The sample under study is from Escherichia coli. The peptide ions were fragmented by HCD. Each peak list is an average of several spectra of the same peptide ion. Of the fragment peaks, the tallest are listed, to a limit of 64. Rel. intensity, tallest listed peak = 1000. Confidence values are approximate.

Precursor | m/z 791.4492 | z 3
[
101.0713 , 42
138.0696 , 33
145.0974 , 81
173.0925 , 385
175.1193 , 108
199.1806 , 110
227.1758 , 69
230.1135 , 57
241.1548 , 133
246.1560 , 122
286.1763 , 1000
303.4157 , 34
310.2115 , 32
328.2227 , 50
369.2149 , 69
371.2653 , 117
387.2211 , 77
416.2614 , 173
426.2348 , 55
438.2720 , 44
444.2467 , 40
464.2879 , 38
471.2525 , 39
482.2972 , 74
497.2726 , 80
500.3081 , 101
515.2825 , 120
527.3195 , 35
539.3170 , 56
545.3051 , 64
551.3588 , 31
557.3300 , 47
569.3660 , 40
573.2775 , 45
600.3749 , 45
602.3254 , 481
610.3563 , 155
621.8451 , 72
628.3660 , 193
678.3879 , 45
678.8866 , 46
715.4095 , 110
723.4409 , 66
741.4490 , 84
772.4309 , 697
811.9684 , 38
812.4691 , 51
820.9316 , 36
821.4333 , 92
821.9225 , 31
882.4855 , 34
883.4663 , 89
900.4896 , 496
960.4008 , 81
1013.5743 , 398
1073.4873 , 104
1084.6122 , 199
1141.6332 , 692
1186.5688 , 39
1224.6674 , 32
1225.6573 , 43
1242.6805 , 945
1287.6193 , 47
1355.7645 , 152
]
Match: M[Oxidation]GKLTGKTALITGALQGIGEGIAR
ID confidence: high, 99%
Molecular formula: C102H182N30O32S
Monoisotopic mass: 2371.3257 Da
Intensity explained: 76%
Bond coverage: 14 of 23
Protein match: Oxidoreductase UcpA (ucpA, P37440)
Location: 1-24
Order not fixed by the main ion series: M1-G2, K3-L10, G21-I22
Peak assignments: 286.1763 internal-TAL, 1242.6805 y13, 772.4309 y8, 1141.6332 y12, 900.4896 y9, 602.3254 y6, 1013.5743 y10, 173.0925 internal-TA, 1084.6122 y11, 416.2614 y4, 1355.7645 y14, 246.1560 y2, 715.4095 y7, 199.1806 internal-LI-CO, 175.1193 y1, 883.4663 y9-NH3, 145.0974 internal-TA-CO, 621.8451 y13++, 227.1758 internal-LI, 723.4409 y22+++, 545.3051 y5, 230.1135 internal-TGA, 812.4691 y17-H2O++ 13C, 328.2227 internal-LIT, 678.8866 y14++ 13C, 678.3879 y14++, 1225.6573 y13-NH3, 101.0713 immonium Q, 811.9684 y17-H2O++, 882.4855 y9-H2O, 310.2115 internal-LIT-H2O, 1224.6674 y13-H2O